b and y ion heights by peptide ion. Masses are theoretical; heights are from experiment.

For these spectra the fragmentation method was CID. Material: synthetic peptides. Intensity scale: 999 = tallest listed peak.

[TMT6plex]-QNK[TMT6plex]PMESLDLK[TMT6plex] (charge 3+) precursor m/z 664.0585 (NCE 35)
x:358.229; rel:70; ann:b1
x:359.239; rel:120; ann:y4^2+
x:376.276; rel:220; ann:y1
x:402.755; rel:10; ann:y5^2+
x:415.268; rel:160; ann:b3^2+
x:463.795; rel:100; ann:b4^2+
x:472.272; rel:130; ann:b2
x:489.360; rel:609; ann:y2
x:529.315; rel:120; ann:b5^2+
x:532.797; rel:20; ann:y7^2+
x:581.323; rel:150; ann:y8^2+
x:593.836; rel:500; ann:b6^2+
x:604.387; rel:170; ann:y3
x:637.352; rel:410; ann:b7^2+
x:693.894; rel:160; ann:b8^2+
x:717.471; rel:50; ann:y4
x:751.408; rel:999; ann:b9^2+
x:759.952; rel:80; ann:y9^2+
x:804.503; rel:180; ann:y5
x:807.950; rel:150; ann:b10^2+
x:816.973; rel:240; ann:y10^2+
x:829.530; rel:80; ann:b3
x:933.545; rel:60; ann:y6
x:1161.639; rel:80; ann:y8

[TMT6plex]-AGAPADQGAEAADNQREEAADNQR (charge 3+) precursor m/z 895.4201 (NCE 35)
x:301.207; rel:30; ann:b1
x:358.229; rel:70; ann:b2
x:417.220; rel:470; ann:y3
x:429.266; rel:170; ann:b3
x:526.319; rel:10; ann:b4
x:532.247; rel:50; ann:y4
x:544.758; rel:10; ann:y9^2+
x:597.356; rel:40; ann:b5
x:603.284; rel:30; ann:y5
x:608.787; rel:50; ann:y10^2+
x:665.808; rel:729; ann:y11^2+
x:674.322; rel:100; ann:y6
x:712.383; rel:500; ann:b6
x:723.322; rel:80; ann:y12^2+
x:758.840; rel:10; ann:y13^2+
x:794.359; rel:150; ann:y14^2+
x:803.364; rel:50; ann:y7
x:840.441; rel:50; ann:b7
x:858.880; rel:20; ann:y15^2+
x:876.927; rel:80; ann:b16^2+
x:922.910; rel:20; ann:y17^2+
x:932.407; rel:50; ann:y8
x:941.448; rel:50; ann:b17^2+
x:968.500; rel:30; ann:b9
x:986.939; rel:320; ann:y18^2+
x:1005.969; rel:150; ann:b18^2+
x:1041.488; rel:60; ann:b19^2+
x:1044.452; rel:50; ann:y19^2+
x:1077.006; rel:60; ann:b20^2+
x:1097.542; rel:80; ann:b10
x:1128.497; rel:200; ann:y21^2+
x:1134.520; rel:999; ann:b21^2+
x:1164.016; rel:30; ann:y22^2+
x:1168.580; rel:40; ann:b11
x:1191.541; rel:40; ann:b22^2+
x:1192.526; rel:110; ann:y23^2+
x:1239.617; rel:50; ann:b12
x:1255.571; rel:80; ann:b23^2+
x:1330.609; rel:40; ann:y11
x:1354.644; rel:370; ann:b13
x:1468.687; rel:20; ann:b14

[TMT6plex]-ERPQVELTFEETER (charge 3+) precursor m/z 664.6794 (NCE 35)
x:258.161; rel:34; ann:b2^2+
x:304.162; rel:51; ann:y2
x:306.687; rel:34; ann:b3^2+
x:332.151; rel:34; ann:y5^2+
x:359.213; rel:119; ann:b1
x:370.716; rel:68; ann:b4^2+
x:405.209; rel:271; ann:y3
x:420.250; rel:102; ann:b5^2+
x:456.209; rel:68; ann:y7^2+
x:484.772; rel:390; ann:b6^2+
x:512.751; rel:17; ann:y8^2+
x:515.314; rel:102; ann:b2
x:534.252; rel:390; ann:y4
x:541.314; rel:186; ann:b7^2+
x:577.272; rel:220; ann:y9^2+
x:591.838; rel:390; ann:b8^2+
x:612.367; rel:203; ann:b3
x:626.806; rel:220; ann:y10^2+
x:729.893; rel:999; ann:b10^2+
x:739.362; rel:85; ann:y12^2+
x:740.425; rel:68; ann:b4
x:794.414; rel:914; ann:b11^2+
x:810.363; rel:237; ann:y6
x:817.413; rel:305; ann:y13^2+
x:839.494; rel:102; ann:b5
x:844.938; rel:119; ann:b12^2+
x:909.460; rel:830; ann:b13^2+
x:911.411; rel:406; ann:y7
x:968.536; rel:102; ann:b6
x:1024.495; rel:220; ann:y8
x:1081.620; rel:34; ann:b7
x:1153.537; rel:186; ann:y9
x:1182.668; rel:68; ann:b8
x:1252.606; rel:51; ann:y10
x:1329.736; rel:17; ann:b9
x:1477.717; rel:34; ann:y12

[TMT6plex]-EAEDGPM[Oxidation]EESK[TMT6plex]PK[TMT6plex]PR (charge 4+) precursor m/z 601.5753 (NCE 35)
x:363.745; rel:10; ann:y4^2+
x:390.929; rel:40; ann:y6^3+
x:433.943; rel:40; ann:y7^3+
x:558.320; rel:10; ann:y10^3+
x:559.292; rel:20; ann:b3
x:577.327; rel:320; ann:y11^3+
x:585.890; rel:999; ann:y6^2+
x:674.319; rel:130; ann:b4
x:714.932; rel:20; ann:y8^2+
x:731.341; rel:20; ann:b5

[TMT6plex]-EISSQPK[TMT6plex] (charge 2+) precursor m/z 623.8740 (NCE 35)
x:344.713; rel:20; ann:y4^2+
x:359.213; rel:360; ann:b1
x:376.276; rel:110; ann:y1
x:444.771; rel:30; ann:y6^2+
x:472.297; rel:380; ann:b2
x:473.328; rel:999; ann:y2
x:559.329; rel:250; ann:b3
x:601.387; rel:200; ann:y3
x:646.361; rel:120; ann:b4
x:688.419; rel:160; ann:y4
x:774.419; rel:480; ann:b5
x:775.451; rel:500; ann:y5
x:871.472; rel:40; ann:b6
x:888.535; rel:280; ann:y6

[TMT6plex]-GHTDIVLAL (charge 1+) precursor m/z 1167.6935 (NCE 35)
x:424.251; rel:30; ann:b2
x:525.298; rel:30; ann:b3
x:640.325; rel:659; ann:b4
x:753.409; rel:430; ann:b5
x:852.478; rel:759; ann:b6
x:881.509; rel:20; ann:y8
x:965.562; rel:949; ann:b7
x:1036.599; rel:999; ann:b8

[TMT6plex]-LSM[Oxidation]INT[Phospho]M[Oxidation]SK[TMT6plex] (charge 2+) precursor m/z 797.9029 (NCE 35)
x:343.254; rel:250; ann:b1
x:376.276; rel:320; ann:y1
x:430.286; rel:160; ann:b2
x:463.308; rel:260; ann:y2
x:577.322; rel:140; ann:b3
x:583.263; rel:20; ann:y7^2+
x:610.343; rel:999; ann:y3
x:626.779; rel:120; ann:y8^2+
x:690.406; rel:250; ann:b4
x:791.357; rel:40; ann:y4
x:804.449; rel:80; ann:b5
x:905.400; rel:80; ann:y5
x:985.463; rel:30; ann:b6
x:1018.484; rel:100; ann:y6
x:1132.498; rel:60; ann:b7
x:1165.520; rel:60; ann:y7
x:1219.530; rel:50; ann:b8
x:1252.552; rel:100; ann:y8

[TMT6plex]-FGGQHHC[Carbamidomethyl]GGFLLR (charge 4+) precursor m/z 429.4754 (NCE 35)
x:175.119; rel:80; ann:y1
x:201.147; rel:80; ann:y3^2+
x:274.681; rel:110; ann:y4^2+
x:288.203; rel:699; ann:y2
x:298.491; rel:60; ann:b6^3+
x:303.192; rel:10; ann:y5^2+
x:351.834; rel:150; ann:b7^3+
x:366.187; rel:70; ann:y9^3+
x:370.842; rel:519; ann:b8^3+
x:377.239; rel:20; ann:b1
x:378.703; rel:50; ann:b5^2+
x:389.849; rel:789; ann:b9^3+
x:401.287; rel:949; ann:y3
x:411.718; rel:330; ann:y7^2+
x:434.260; rel:40; ann:b2
x:438.871; rel:140; ann:b10^3+
x:447.233; rel:400; ann:b6^2+
x:476.566; rel:40; ann:b11^3+
x:480.248; rel:100; ann:y8^2+
x:491.282; rel:70; ann:b3
x:527.248; rel:100; ann:b7^2+
x:548.355; rel:410; ann:y4
x:555.759; rel:130; ann:b8^2+
x:584.269; rel:999; ann:b9^2+
x:605.377; rel:200; ann:y5
x:619.340; rel:70; ann:b4
x:641.317; rel:10; ann:y11^2+
x:657.804; rel:609; ann:b10^2+
x:662.398; rel:80; ann:y6
x:714.346; rel:110; ann:b11^2+
x:756.399; rel:110; ann:b5
x:822.429; rel:20; ann:y7

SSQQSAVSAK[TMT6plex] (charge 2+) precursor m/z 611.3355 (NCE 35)
x:175.071; rel:20; ann:b2
x:303.130; rel:20; ann:b3
x:376.276; rel:450; ann:y1
x:396.245; rel:20; ann:y6^2+
x:431.188; rel:70; ann:b4
x:447.313; rel:370; ann:y2
x:460.274; rel:40; ann:y7^2+
x:518.221; rel:90; ann:b5
x:524.303; rel:110; ann:y8^2+
x:534.345; rel:999; ann:y3
x:567.819; rel:50; ann:y9^2+
x:589.258; rel:400; ann:b6
x:633.413; rel:440; ann:y4
x:688.326; rel:450; ann:b7
x:704.450; rel:170; ann:y5
x:775.358; rel:150; ann:b8
x:791.482; rel:150; ann:y6
x:846.395; rel:170; ann:b9
x:919.541; rel:90; ann:y7
x:1047.600; rel:50; ann:y8

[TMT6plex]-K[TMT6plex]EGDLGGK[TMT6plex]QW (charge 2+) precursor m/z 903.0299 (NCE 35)
x:501.305; rel:9; ann:b5^2+
x:529.816; rel:19; ann:b6^2+
x:545.298; rel:9; ann:y8^2+
x:558.327; rel:19; ann:b7^2+
x:587.428; rel:168; ann:b1
x:690.414; rel:47; ann:y3
x:716.471; rel:243; ann:b2
x:736.956; rel:345; ann:b8^2+
x:747.435; rel:65; ann:y4
x:773.492; rel:37; ann:b3
x:800.985; rel:691; ann:b9^2+
x:804.457; rel:159; ann:y5
x:888.519; rel:999; ann:b4
x:917.541; rel:934; ann:y6
x:1001.603; rel:84; ann:b5
x:1032.568; rel:28; ann:y7
x:1058.625; rel:56; ann:b6
x:1089.589; rel:196; ann:y8
x:1115.646; rel:37; ann:b7
x:1218.632; rel:112; ann:y9
x:1472.904; rel:19; ann:b8

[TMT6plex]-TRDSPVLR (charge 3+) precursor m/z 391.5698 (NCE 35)
x:175.119; rel:420; ann:y1
x:242.666; rel:150; ann:y4^2+
x:244.163; rel:130; ann:b2^2+
x:286.182; rel:70; ann:y5^2+
x:288.203; rel:320; ann:y2
x:301.677; rel:889; ann:b3^2+
x:331.218; rel:200; ann:b1
x:343.695; rel:999; ann:y6^2+
x:345.193; rel:300; ann:b4^2+
x:387.271; rel:80; ann:y3
x:421.746; rel:30; ann:y7^2+
x:443.253; rel:549; ann:b6^2+
x:484.324; rel:390; ann:y4
x:487.319; rel:90; ann:b2
x:499.795; rel:420; ann:b7^2+
x:571.356; rel:300; ann:y5
x:602.346; rel:20; ann:b3
x:686.383; rel:30; ann:y6
x:885.499; rel:30; ann:b6

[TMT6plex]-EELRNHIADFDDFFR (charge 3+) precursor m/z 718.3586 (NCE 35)
x:359.213; rel:50; ann:b1
x:379.224; rel:30; ann:b4^2+
x:436.245; rel:40; ann:b5^2+
x:469.256; rel:390; ann:y3
x:488.255; rel:200; ann:b2
x:504.775; rel:90; ann:b6^2+
x:561.317; rel:120; ann:b7^2+
x:584.283; rel:320; ann:y4
x:596.835; rel:110; ann:b8^2+
x:601.339; rel:20; ann:b3
x:654.349; rel:999; ann:b9^2+
x:698.818; rel:70; ann:y11^2+
x:699.310; rel:40; ann:y5
x:727.883; rel:30; ann:b10^2+
x:757.441; rel:20; ann:b4
x:776.868; rel:60; ann:y12^2+
x:785.397; rel:579; ann:b11^2+
x:833.410; rel:390; ann:y13^2+
x:842.910; rel:969; ann:b12^2+
x:846.378; rel:370; ann:y6
x:897.932; rel:40; ann:y14^2+
x:916.444; rel:160; ann:b13^2+
x:961.405; rel:50; ann:y7
x:989.978; rel:120; ann:b14^2+
x:1008.542; rel:10; ann:b6
x:1032.442; rel:150; ann:y8
x:1145.526; rel:30; ann:y9
x:1282.585; rel:20; ann:y10
x:1396.628; rel:10; ann:y11